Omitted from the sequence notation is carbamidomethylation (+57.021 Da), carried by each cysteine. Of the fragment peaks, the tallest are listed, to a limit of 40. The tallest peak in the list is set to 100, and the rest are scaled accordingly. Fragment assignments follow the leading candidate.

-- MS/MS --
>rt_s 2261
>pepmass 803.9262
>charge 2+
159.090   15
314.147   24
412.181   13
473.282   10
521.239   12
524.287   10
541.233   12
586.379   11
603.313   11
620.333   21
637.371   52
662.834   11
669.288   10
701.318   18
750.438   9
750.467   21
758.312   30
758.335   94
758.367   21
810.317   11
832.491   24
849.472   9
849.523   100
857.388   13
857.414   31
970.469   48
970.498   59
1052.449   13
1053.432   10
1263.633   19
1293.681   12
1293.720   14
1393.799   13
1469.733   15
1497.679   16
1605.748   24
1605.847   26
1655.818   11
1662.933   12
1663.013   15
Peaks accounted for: 314.15 (b3) | 524.29 (b5) | 620.33 (b6-NH3) | 637.37 (b6) | 701.32 (y6) | 750.44 (b7) | 758.34 (y7) | 832.49 (b8-NH3) | 849.52 (b8) | 857.39 (y8) | 970.50 (y9) | 1293.72 (y12)
Peptide: NAQPLLLVGPEQEQA (90%)
Mods: none | Formula: C70H115N19O24 | Mass error: +1.0 ppm | Intensity explained: 49% | Bond coverage: 6 of 14 | Species: Mus musculus | Neutral mass: 1605.838 Da | Stretches of unproven order: N1-Q3, P4-L5, P10-A15

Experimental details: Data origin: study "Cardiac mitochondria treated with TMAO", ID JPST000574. Sample from Mus musculus. The sample: run type: fraction series; material: cardiac mitochondria; extract: SDS-PAGE in-gel tryptic digest. Digestion enzyme: trypsin. Acquired on TripleTOF 5600.